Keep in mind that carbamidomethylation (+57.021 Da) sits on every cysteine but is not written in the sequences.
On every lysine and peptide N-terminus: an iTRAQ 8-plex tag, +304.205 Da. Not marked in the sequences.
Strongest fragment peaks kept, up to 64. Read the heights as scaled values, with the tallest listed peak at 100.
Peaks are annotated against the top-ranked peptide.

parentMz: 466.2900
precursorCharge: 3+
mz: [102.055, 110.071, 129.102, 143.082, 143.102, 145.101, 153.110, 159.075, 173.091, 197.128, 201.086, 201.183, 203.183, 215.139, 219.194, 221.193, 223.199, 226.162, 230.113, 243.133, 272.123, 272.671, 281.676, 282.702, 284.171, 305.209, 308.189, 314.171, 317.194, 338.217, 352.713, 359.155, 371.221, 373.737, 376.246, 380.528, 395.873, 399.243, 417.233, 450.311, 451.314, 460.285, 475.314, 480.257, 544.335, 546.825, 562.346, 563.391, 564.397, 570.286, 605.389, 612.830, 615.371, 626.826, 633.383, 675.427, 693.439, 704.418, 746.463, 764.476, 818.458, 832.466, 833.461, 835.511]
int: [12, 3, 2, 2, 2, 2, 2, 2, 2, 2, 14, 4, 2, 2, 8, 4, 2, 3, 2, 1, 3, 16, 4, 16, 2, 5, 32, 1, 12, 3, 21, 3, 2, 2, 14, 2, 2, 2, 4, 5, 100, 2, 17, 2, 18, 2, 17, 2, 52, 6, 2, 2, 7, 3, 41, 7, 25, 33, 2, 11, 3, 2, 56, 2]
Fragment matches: imm. E (102.055), int. AA (143.082), int. SA (159.075), int. AE-CO (173.091), int. AE (201.086), int. EL-CO (215.139), y1^2 (226.162), int. SAA (230.113), int. EL (243.133), int. AAE (272.123), y2^2 (282.702), intact tag (305.209), y6^3 (308.189), int. AEL (314.171), y3-H2O^2 (338.217), int. SAAE (359.155), y4-H2O^2 (373.737), b1 (376.246), y1 (451.314), prec-H2O^3 (460.285), b2 (475.314), b3-H2O (544.335), b3 (562.346), y2 (564.397), a4 (605.389), b4-H2O (615.371), b4 (633.383), y3-H2O (675.427), y3 (693.439), b5 (704.418), y4-H2O (746.463), y4 (764.476), b6 (833.461), y5 (835.511)
Top candidate: AVSAAELK
Probability: 0.99
Modifications: only the fixed ones
Formula: C48[13C]14H109N15[15N]2O18
Theoretical neutral mass: 1395.8547 Da
Precursor error: -4.7 ppm
Intensity explained: 80%
Cleavages seen: 7 of 7
Order not shown by the fragments: none

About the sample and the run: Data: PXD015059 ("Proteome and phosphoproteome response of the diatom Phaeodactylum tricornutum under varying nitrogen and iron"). Sample from Phaeodactylum tricornutum. Sample details: material: cells; fraction: fraction 2. The peptides were measured on LTQ Orbitrap Velos.